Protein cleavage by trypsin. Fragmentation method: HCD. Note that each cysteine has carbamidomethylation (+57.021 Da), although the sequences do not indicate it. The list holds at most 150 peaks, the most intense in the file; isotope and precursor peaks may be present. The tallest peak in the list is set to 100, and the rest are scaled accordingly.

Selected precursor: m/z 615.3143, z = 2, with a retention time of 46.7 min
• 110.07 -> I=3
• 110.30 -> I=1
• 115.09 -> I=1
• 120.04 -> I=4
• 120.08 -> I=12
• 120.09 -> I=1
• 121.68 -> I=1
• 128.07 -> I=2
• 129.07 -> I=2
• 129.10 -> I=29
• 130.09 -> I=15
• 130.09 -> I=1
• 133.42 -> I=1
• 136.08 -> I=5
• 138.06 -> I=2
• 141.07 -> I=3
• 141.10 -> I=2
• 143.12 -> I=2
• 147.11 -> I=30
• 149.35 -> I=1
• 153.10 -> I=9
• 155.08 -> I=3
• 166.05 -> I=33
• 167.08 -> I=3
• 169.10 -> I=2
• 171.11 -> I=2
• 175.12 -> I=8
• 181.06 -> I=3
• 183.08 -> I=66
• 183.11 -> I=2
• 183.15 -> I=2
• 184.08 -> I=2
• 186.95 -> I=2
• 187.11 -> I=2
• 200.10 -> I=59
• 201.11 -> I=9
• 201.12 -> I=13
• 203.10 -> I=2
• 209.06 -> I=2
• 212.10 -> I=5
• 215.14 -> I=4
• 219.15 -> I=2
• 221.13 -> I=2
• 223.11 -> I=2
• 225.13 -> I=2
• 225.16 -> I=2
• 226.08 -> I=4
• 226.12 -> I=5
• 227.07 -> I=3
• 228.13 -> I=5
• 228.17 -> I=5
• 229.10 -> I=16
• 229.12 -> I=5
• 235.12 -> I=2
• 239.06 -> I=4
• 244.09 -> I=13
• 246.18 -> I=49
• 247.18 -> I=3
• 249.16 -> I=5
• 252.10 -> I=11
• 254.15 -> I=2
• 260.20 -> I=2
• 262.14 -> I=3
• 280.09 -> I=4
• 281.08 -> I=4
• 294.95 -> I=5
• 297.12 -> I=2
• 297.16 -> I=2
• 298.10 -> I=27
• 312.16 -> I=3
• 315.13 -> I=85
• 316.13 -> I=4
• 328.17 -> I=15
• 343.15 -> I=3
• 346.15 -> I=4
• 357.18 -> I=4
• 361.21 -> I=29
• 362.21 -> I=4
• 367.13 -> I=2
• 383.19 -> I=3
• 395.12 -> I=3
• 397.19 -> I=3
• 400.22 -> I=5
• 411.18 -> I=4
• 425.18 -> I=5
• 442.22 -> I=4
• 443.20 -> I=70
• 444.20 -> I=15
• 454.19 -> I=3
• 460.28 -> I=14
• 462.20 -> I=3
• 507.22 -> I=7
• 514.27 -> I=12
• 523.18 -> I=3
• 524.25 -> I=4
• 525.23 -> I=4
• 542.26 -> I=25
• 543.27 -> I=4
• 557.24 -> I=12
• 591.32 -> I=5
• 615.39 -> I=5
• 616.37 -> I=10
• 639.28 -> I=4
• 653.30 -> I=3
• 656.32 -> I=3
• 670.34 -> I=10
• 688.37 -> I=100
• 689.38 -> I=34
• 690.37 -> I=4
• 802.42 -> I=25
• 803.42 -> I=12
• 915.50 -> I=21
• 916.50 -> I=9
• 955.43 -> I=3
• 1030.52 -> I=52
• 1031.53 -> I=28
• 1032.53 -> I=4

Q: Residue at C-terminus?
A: The residue is lysine (K).

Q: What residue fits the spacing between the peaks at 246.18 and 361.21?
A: Here the gap is 115.03, a match for aspartate (D) with its residue mass of 115.03.

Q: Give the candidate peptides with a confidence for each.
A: AQN(deam)LNPMVDVK - 99%

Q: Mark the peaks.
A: 688.37 -> y6 | 315.13 -> b3 | 443.20 -> PMVD internal | 183.08 -> b2-NH3 | 200.10 -> b2 | 1030.52 -> y9 | 246.18 -> y2 | 689.38 -> y6 M+1 | 147.11 -> y1 | 361.21 -> y3 | 129.10 -> y1-H2O | 1031.53 -> y9 M+1 | 298.10 -> b3-NH3 | 802.42 -> y7 | 542.26 -> b5 | 915.50 -> y8 | 229.10 -> PM internal | 328.17 -> PMV internal | 130.09 -> y1-NH3 | 444.20 -> PMVD internal M+1 | 460.28 -> y4 | 244.09 -> QN(deam) internal | 201.12 -> N(deam)L-CO internal | 803.42 -> y7 M+1 | 201.11 -> PM-CO internal | 916.50 -> y8 M+1 | 591.32 -> y5 | 228.17 -> y2-H2O | 212.10 -> NP internal | 229.12 -> N(deam)L internal | 228.13 -> LN internal | 346.15 -> MVD internal | 525.23 -> b5-NH3 | 442.22 -> NPMV internal | 690.37 -> y6 M+2 | 316.13 -> b3 M+1 | 1032.53 -> y9 M+2 | 357.18 -> QN(deam)L internal | 362.21 -> y3 M+1 | 411.18 -> b4-NH3 | 543.27 -> b5 M+1 | 524.25 -> b5-H2O | 247.18 -> y2 M+1 | 297.12 -> b3-H2O | 184.08 -> b2-NH3 M+1

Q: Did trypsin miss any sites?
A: Missed cleavages: none.

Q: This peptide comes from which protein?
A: SUMO-activating enzyme subunit 1 (SAE1, Q9UBE0), residues 99 to 109.